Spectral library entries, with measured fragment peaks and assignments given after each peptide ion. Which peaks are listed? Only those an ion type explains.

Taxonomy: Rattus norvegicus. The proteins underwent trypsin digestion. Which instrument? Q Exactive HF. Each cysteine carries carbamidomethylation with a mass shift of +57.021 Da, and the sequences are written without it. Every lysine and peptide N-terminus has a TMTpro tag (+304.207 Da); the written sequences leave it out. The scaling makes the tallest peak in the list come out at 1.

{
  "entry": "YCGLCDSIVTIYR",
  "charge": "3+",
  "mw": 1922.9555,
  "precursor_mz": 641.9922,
  "masses": [136.076, 158.092, 173.128, 175.119, 183.113, 185.056, 201.123, 203.066, 276.065, 305.215, 321.156, 338.182, 345.086, 363.097, 434.240, 440.283, 451.266, 468.278, 535.287, 552.314, 600.314, 628.309, 651.383, 657.335, 685.330, 764.467, 770.419, 798.414, 833.486, 851.499, 930.444, 948.513, 958.444, 966.526, 1073.472, 1108.543, 1126.557, 1132.509, 1142.493, 1160.505],
  "heights": [0.05, 0.03, 0.05, 0.15, 0.02, 0.03, 0.04, 0.02, 0.12, 0.04, 0.13, 0.09, 0.11, 0.08, 0.03, 0.06, 0.08, 0.19, 0.02, 0.36, 0.04, 0.22, 0.77, 0.04, 1.00, 0.21, 0.27, 0.67, 0.02, 0.37, 0.02, 0.05, 0.06, 0.36, 0.10, 0.07, 0.33, 0.02, 0.18, 0.11],
  "assignment": ["Y immonium", "y1-NH3", "int SI-CO", "y1", "int SI-H2O", "int DS-H2O", "int SI", "int DS", "int CD", "tag ion", "y2-NH3", "y2", "int CDS-H2O", "int CDS", "y3-NH3", "a1", "y3", "b1", "y4-NH3", "y4", "a2", "b2", "y5", "a3", "b3", "y6", "a4", "b4", "y7-H2O", "y7", "a5", "y8-H2O", "b5", "y8", "b6", "y9-H2O", "y9", "a7", "b7-H2O", "b7"]
}
Reliability: 99%

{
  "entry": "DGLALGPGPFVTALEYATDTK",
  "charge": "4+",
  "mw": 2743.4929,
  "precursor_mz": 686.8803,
  "masses": [120.081, 136.076, 155.082, 173.092, 189.087, 212.103, 217.082, 217.134, 243.134, 245.128, 305.214, 344.197, 399.204, 420.242, 451.320, 477.263, 498.271, 552.368, 562.352, 590.347, 599.319, 633.389, 649.386, 661.384, 667.395, 746.473, 750.432, 758.409, 768.443, 774.468, 821.469, 831.490, 839.475, 984.532, 985.565, 1002.543, 1113.574, 1131.581, 1229.687, 1328.755, 1398.745, 1411.792, 1416.755, 1482.829, 1724.955],
  "heights": [0.04, 0.44, 0.07, 0.03, 0.03, 0.04, 0.05, 0.06, 0.03, 0.05, 0.04, 0.04, 0.08, 0.05, 0.31, 0.09, 0.11, 0.38, 0.09, 0.38, 0.03, 0.06, 0.08, 1.00, 0.26, 0.05, 0.11, 0.04, 0.33, 0.45, 0.12, 0.63, 0.15, 0.05, 0.15, 0.08, 0.05, 0.06, 0.04, 0.03, 0.03, 0.04, 0.03, 0.05, 0.06],
  "assignment": ["F immonium", "Y immonium", "int GP", "int TA", "int TD-CO", "int GPG", "int TD", "int PF-CO", "int LE", "int PF", "tag ion", "int PFV", "int PGPF", "b1", "y1", "b2", "int PGPFV", "y2", "a3", "b3", "int PGPFVT", "a4", "y3-H2O", "b4", "y3", "a5", "y4-H2O", "y11 2+", "y4", "b5", "y5-H2O", "b6", "y5", "y6-H2O", "b8", "y6", "y7-H2O", "y7", "b10", "b11", "y10-H2O", "b12-H2O", "y10", "b13-H2O", "b15-H2O"]
}
Reliability: 99%

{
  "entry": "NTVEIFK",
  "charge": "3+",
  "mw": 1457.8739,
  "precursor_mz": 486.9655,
  "masses": [120.081, 305.214, 419.257, 451.320, 492.310, 502.294, 520.305, 591.378, 598.388, 601.362, 619.373, 711.472, 720.421, 748.416, 822.503, 840.515, 861.499],
  "heights": [0.58, 0.12, 0.25, 0.81, 0.11, 0.20, 0.90, 0.12, 0.88, 0.07, 0.40, 0.16, 0.12, 1.00, 0.05, 0.14, 0.10],
  "assignment": ["F immonium", "tag ion", "b1", "y1", "a2", "b2-H2O", "b2", "a3", "y2", "b3-H2O", "b3", "y3", "a4", "b4", "y4-H2O", "y4", "b5"]
}
Reliability: 99%

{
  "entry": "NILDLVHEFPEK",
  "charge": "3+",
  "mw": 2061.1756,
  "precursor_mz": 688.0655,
  "masses": [110.071, 120.081, 229.118, 237.135, 239.114, 249.098, 267.109, 305.214, 366.177, 396.167, 414.177, 419.257, 451.320, 504.347, 532.341, 580.363, 617.430, 645.426, 677.415, 760.452, 824.484, 845.543, 873.536, 935.520, 944.610, 972.605, 1081.669, 1090.585, 1109.664, 1189.655, 1210.712, 1238.707, 1357.776, 1385.776],
  "heights": [0.94, 0.04, 0.04, 0.03, 0.06, 0.04, 0.17, 0.10, 0.04, 0.09, 0.06, 0.09, 0.29, 0.03, 0.18, 0.09, 0.02, 0.12, 1.00, 1.00, 0.47, 0.05, 0.79, 0.05, 0.07, 0.88, 0.04, 0.20, 0.34, 0.02, 0.06, 0.40, 0.03, 0.08],
  "assignment": ["H immonium", "F immonium", "int LD", "int VH", "int HE-CO", "int HE-H2O", "int HE", "tag ion", "int VHE", "int HEF-H2O", "int HEF", "b1", "y1", "a2", "b2", "y2", "a3", "b3", "y3", "b4", "y4", "a5", "b5", "y5-H2O", "a6", "b6", "a7", "y6", "b7", "y7", "a8", "b8", "a9", "b9"]
}
Reliability: 99%

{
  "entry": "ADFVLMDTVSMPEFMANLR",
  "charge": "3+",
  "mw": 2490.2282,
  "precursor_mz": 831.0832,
  "masses": [120.081, 175.119, 187.108, 189.087, 199.071, 199.108, 217.082, 217.137, 227.103, 245.132, 247.075, 270.145, 288.155, 288.203, 330.112, 348.122, 360.159, 374.171, 376.252, 385.219, 402.246, 473.283, 505.212, 576.248, 604.324, 610.352, 638.347, 690.292, 709.420, 737.415, 751.392, 822.504, 850.499, 880.434, 960.462, 977.487, 981.540, 1096.567, 1108.528, 1177.550, 1179.606, 1195.559, 1197.614, 1294.628, 1365.706, 1383.716, 1395.677, 1492.689, 1510.704, 1641.742],
  "heights": [0.02, 0.05, 0.01, 0.01, 0.01, 0.03, 0.04, 0.03, 0.06, 0.02, 0.03, 0.05, 0.01, 0.02, 0.10, 0.02, 0.07, 0.05, 0.02, 0.01, 0.02, 0.04, 0.02, 0.02, 0.04, 0.02, 0.32, 0.02, 0.06, 1.00, 0.17, 0.02, 0.81, 0.07, 0.04, 0.98, 0.11, 0.14, 0.17, 0.01, 0.10, 0.49, 0.03, 0.08, 0.05, 0.02, 0.04, 0.01, 0.05, 0.02],
  "assignment": ["F immonium", "y1", "int VS", "int DT-CO", "int DT-H2O", "int PE-CO", "int DT", "int LM-CO", "int PE", "int LM", "int MD", "int TVS-H2O", "int TVS", "y2", "int MDT-H2O", "int MDT", "int LMD", "int PEF", "b1", "y3-NH3", "y3", "y4", "int MPEF", "int PEFMA", "y5", "a3", "b3", "int PEFMAN", "a4", "b4", "y6", "a5", "b5", "y7", "y8-NH3", "y8", "b6", "b7", "y9", "y10-H2O", "b8-H2O", "y10", "b8", "y11", "b10-H2O", "b10", "y12", "y13-H2O", "y13", "y14"]
}
Reliability: 99%

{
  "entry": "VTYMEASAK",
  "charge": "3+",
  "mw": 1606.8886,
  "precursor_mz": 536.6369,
  "masses": [136.076, 141.066, 159.076, 233.095, 261.089, 305.214, 376.288, 404.283, 451.320, 487.320, 505.331, 522.357, 591.379, 609.389, 640.399, 650.384, 662.415, 668.394, 680.426, 771.438, 799.434, 928.476],
  "heights": [0.23, 0.02, 0.05, 0.02, 0.09, 0.11, 0.06, 0.28, 0.60, 0.13, 0.39, 0.35, 0.03, 0.34, 0.15, 0.17, 0.04, 1.00, 0.15, 0.02, 0.10, 0.02],
  "assignment": ["Y immonium", "int AS-H2O", "int AS", "int ME-CO", "int ME", "tag ion", "a1", "b1", "y1", "b2-H2O", "b2", "y2", "y3-H2O", "y3", "a3", "b3-H2O", "y4-H2O", "b3", "y4", "a4", "b4", "b5"]
}
Reliability: 99%